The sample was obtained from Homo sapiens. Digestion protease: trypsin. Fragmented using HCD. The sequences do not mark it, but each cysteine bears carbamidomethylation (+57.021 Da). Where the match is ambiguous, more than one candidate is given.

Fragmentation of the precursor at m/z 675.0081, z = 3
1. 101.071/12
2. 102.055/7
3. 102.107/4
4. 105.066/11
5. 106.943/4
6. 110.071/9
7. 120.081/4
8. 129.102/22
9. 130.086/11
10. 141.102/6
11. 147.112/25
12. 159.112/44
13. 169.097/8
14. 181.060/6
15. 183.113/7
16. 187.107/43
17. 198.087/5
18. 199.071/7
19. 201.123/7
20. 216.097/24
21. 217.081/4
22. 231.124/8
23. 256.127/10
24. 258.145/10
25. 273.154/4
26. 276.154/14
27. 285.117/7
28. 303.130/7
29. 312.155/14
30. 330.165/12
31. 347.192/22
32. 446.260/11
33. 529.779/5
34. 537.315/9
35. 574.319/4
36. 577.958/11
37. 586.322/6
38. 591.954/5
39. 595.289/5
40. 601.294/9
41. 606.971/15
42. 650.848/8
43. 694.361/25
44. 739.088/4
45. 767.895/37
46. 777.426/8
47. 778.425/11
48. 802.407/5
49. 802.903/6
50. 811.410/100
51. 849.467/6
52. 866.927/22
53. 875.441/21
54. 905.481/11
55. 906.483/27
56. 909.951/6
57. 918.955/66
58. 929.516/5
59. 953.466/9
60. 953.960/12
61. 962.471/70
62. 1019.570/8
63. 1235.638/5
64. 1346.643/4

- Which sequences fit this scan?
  {"VSSQSFSEIERQAQVAEK": "99%"}

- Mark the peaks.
  y14^2 = 811.410, y17^2 = 962.471, y16^2 = 918.955, a2 = 159.112, b2 = 187.107, y13^2 = 767.895, y12^2 = 694.361, y1 = 147.112, internal SQ = 216.097, y3 = 347.192, y15-17^2 = 866.927, y1-18 = 129.102, y15^2 = 875.441, y2 = 276.154, y17-17^2 = 953.960, Q immonium = 101.071, y3-17 = 330.165, y1-17 = 130.086, y4 = 446.260, b3-18 = 256.127, y2-18 = 258.145, y17-18^2 = 953.466, b2-18 = 169.097, y11^2 = 650.848, internal SSQ-18 = 285.117, internal SE-18 = 199.071, E immonium = 102.055, internal SSQ = 303.130, y10^2 = 586.322, y14-17^2 = 802.903, y16-18^2 = 909.951, y14-18^2 = 802.407, y8 = 929.516, internal SQ-18 = 198.087, y9^2 = 529.779, F immonium = 120.081, y5 = 574.319, internal SE = 217.081

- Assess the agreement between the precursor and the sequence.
  The expected m/z is 675.0079, making the error +0.3 ppm.

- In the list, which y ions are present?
  y1, y2, y3, y4, y5, y8, y9, y10, y11, y12, y13, y14, y15, y16 and y17.

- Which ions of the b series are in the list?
  b2.

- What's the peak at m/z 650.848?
  Ion y11^2 is the peak at m/z 650.848: the last 11 residues (EIERQAQVAEK), charge 2+.